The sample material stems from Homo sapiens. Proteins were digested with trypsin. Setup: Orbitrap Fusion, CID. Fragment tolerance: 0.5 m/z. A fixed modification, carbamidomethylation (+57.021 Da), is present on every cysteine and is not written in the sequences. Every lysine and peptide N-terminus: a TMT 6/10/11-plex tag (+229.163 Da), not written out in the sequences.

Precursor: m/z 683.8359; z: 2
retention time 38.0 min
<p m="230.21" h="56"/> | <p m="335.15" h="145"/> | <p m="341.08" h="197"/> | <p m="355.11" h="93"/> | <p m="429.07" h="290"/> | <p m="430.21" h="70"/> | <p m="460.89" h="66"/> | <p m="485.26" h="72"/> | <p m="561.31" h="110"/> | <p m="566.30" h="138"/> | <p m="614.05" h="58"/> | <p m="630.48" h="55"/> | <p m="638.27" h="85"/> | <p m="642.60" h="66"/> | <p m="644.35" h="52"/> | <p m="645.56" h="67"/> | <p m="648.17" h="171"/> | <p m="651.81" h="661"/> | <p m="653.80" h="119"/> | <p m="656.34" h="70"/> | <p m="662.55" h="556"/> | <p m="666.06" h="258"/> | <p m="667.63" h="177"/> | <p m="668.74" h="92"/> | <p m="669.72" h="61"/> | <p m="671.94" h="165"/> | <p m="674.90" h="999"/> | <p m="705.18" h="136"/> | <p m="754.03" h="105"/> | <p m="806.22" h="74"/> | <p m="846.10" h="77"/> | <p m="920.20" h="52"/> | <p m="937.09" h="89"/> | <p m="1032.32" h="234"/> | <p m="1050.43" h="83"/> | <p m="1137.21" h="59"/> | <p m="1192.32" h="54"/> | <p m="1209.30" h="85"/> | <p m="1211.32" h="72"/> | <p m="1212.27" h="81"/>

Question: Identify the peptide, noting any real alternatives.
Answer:
- SLMTPSGECR (near certain, 99%)

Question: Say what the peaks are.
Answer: 674.90 precursor-H2O^2, 662.55 b4, 1032.32 b8, 335.15 y2, 705.18 y6, 561.31 b3, 937.09 y8, 1050.43 y9, 846.10 b6, 806.22 y7, 1192.32 b9, 644.35 b4-H2O, 920.20 y8-NH3

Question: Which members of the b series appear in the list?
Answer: b3, b4, b6, b8 and b9.